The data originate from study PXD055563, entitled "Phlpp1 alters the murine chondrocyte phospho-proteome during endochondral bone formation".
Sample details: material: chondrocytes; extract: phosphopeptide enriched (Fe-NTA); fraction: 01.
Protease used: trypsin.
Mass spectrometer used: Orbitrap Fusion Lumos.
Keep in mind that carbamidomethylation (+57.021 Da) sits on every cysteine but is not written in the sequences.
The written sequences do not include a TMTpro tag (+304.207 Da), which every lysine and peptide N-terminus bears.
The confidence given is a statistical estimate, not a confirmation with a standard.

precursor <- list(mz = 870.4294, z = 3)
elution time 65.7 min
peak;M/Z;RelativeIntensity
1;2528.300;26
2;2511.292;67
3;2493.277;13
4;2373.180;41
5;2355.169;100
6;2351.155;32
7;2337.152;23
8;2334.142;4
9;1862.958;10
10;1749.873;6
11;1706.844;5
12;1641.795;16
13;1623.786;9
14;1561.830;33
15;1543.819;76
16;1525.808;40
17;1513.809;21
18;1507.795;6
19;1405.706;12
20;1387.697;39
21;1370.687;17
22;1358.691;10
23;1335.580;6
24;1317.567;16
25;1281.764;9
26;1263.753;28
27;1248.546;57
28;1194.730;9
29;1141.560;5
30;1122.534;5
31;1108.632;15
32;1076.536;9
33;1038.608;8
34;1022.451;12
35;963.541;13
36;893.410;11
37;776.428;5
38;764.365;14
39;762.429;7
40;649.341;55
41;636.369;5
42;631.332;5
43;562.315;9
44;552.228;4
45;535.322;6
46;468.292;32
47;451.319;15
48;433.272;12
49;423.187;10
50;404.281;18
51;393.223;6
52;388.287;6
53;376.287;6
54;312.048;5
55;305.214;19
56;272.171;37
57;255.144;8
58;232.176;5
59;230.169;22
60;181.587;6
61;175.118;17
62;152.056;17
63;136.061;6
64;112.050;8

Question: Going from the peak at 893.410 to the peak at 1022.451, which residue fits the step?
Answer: Subtraction gives 129.041, which matches the residue mass of glutamate (E) (129.043).

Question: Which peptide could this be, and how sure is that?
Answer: QESLKS[Phospho]PEEEDQQAFR - 95%

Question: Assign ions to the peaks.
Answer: 175.12 [y1], 305.21 [whole tag], 393.22 [y3], 433.27 [b1], 562.32 [b2], 631.33 [b3-H2O], 649.34 [b3], 762.43 [b4], 764.37 [y6], 893.41 [y7], 1022.45 [y8], 1194.73 [b5], 1248.55 [y10], 1263.75 [b6-H3PO4], 1317.57 [y11-H3PO4], 1749.87 [y12-H3PO4], 1862.96 [b11-H3PO4]

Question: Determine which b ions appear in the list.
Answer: b1, b2, b3, b4 and b5.

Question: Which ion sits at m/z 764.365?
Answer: m/z 764.365 is assigned as y6, that is, the last 6 residues (DQQAFR), charge 1+.